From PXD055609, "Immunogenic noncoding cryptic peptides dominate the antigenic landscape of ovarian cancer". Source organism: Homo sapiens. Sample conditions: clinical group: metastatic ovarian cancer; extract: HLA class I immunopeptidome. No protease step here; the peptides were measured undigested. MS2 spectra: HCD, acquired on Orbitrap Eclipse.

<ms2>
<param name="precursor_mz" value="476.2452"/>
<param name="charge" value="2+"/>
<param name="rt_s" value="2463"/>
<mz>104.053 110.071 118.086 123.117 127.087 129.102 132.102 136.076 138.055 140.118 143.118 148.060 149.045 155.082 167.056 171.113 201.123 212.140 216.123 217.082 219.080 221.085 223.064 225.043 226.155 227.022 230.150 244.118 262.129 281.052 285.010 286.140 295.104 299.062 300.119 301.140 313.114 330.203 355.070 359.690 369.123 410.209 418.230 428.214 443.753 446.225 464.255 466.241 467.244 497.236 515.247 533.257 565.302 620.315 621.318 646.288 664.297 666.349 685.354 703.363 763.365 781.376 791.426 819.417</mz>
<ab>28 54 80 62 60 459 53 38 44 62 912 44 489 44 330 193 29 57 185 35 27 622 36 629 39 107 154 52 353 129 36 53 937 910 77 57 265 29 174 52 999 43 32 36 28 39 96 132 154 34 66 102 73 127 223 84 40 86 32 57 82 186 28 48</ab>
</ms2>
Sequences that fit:
1. GLDTTKSMV - 99%
Modifications: none
Molecular formula: C39H70N10O15S
Calculated monoisotopic mass: 950.4743 Da
Share of listed intensity explained: 19%
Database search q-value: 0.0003
Source protein: Perilipin-4 (PLIN4, Q96Q06)
Species: Homo sapiens
Neutral mass: 950.476 Da
Residues whose order the peaks leave open: G1-L2, K6-S7
Annotation:
a2 143.118
b2 171.113
y7 781.376
precursor-18^2+ 467.244
y4 464.255
y6 666.349
y7-18 763.365
y1 118.086
y5 565.302
b7 703.363
b3 286.140
b7-18 685.354
imm M 104.053